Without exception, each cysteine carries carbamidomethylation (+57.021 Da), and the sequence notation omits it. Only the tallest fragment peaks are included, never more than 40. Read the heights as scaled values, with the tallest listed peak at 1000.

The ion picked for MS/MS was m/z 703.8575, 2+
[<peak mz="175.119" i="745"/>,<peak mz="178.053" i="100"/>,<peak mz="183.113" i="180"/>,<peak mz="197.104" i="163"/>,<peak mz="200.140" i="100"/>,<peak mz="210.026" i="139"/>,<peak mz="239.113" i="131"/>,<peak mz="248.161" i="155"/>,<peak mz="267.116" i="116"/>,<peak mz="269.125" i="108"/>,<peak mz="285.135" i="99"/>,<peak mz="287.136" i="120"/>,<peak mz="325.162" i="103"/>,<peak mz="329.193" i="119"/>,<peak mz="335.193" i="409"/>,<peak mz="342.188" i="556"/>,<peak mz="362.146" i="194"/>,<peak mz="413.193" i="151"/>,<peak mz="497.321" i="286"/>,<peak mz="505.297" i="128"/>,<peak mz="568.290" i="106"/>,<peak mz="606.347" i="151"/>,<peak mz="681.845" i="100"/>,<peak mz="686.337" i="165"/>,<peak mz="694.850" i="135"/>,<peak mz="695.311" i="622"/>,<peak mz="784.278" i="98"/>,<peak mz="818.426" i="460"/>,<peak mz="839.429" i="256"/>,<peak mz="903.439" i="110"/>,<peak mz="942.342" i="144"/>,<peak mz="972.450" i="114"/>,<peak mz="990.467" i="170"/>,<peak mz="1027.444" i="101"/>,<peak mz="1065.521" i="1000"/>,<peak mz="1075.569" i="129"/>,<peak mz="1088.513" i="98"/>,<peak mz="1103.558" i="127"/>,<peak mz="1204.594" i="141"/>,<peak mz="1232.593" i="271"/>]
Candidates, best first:
  GAGRPEATYSLER [50%]
  GAGRPEATYSIER [50%]
The sequence fits with Ile and with Leu.
Measured neutral mass: 1405.700 Da
Marked peaks, taking the likeliest candidate:
* 175.119 = y1+
* 839.429 = y7+
* 1065.521 = y9+
* 342.188 = b4+
* 568.290 = b6+
* 903.439 = b9+
* 990.467 = b10+
* 1103.558 = b11+
* 1232.593 = b12+
* 287.136 = y2-NH3+
* 1204.594 = y10-NH3+
* 325.162 = b4-NH3+
* 972.450 = b10-H2O+
* 694.850 = prec-H2O++

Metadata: Enzyme used for proteolysis: trypsin. The instrument was Q Exactive.